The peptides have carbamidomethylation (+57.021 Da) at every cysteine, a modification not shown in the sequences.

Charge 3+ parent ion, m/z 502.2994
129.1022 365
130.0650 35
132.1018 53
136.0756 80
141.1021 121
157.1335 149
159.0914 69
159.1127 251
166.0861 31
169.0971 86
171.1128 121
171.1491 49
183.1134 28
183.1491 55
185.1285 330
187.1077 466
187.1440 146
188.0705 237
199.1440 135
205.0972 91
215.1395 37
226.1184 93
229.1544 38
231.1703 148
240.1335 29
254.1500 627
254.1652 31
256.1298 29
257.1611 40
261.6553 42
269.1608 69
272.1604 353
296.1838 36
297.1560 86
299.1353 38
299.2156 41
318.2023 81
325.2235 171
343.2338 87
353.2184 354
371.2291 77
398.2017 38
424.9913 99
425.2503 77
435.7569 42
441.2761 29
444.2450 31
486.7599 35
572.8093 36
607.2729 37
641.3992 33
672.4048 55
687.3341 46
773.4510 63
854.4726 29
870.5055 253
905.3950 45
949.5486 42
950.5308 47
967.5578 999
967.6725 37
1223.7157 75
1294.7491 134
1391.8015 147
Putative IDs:
#1 IPAGAKPPTGLRDVL (99%)
Modifications: none
Precursor error: -0.6 ppm
Intensity explained: 44%
Backbone bonds with an ion: 9 of 14
From protein: Pyruvate carboxylase 1 (pyc-1, O17732)
Residues the ladder does not order: G4-K6, G10-D13
Peak assignments: 132.10 y1, 231.17 y2, 672.40 y6, 773.45 y7, 870.51 y8, 435.76 y8(2+), 967.56 y9, 1223.72 y12, 1294.75 y13, 1391.80 y14, 949.55 y9-H2O, 950.53 y9-NH3, 183.15 a2, 226.12 internal PAG, 254.15 internal TGL-H2O, 256.13 internal PTG, 257.16 internal GAK, 272.16 internal TGL, 297.16 internal PAGA, 425.25 internal PAGAK

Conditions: Sample organism: Caenorhabditis elegans. Protease: chymotrypsin.